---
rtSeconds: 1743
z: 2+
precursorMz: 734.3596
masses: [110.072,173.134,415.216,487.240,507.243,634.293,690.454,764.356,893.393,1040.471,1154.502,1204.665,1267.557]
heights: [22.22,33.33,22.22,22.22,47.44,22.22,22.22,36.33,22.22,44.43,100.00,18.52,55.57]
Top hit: SILNFEEQSSWK (0.99)
Intensity explained: 77% | Backbone bonds with an ion: 6 of 11 | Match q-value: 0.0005 | Source protein: Phospholipid scramblase (X801_03397, A0A1S8X216) | Protein positions: 22-33 | Measured neutral mass: 1466.705 Da
Fragment assignments:
a2 173.134
y4 507.243
y10^2 634.293
y6 764.356
y7 893.393
y8 1040.471
y9 1154.502
y10 1267.557

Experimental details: The sample was taken from Opisthorchis viverrini. The study characterises the proteome of purified 120k extracellular vesicles secreted by adult Opisthorchis viverrini liver flukes. The vesicles were split by sequential extraction into surface peptides released by trypsin shaving, intravesicular cargo proteins and membrane proteins. Cargo and membrane proteins were each run on a gel and cut into five slices. The sample: material: 120k extracellular vesicles from adult worm excretory/secretory products; medium: RPMI 1640 with 1% glucose; extract: intravesicular cargo proteins (sonication release); fraction: gel slice 3. Digest: trypsin. Acquisition instrument: TripleTOF 6600.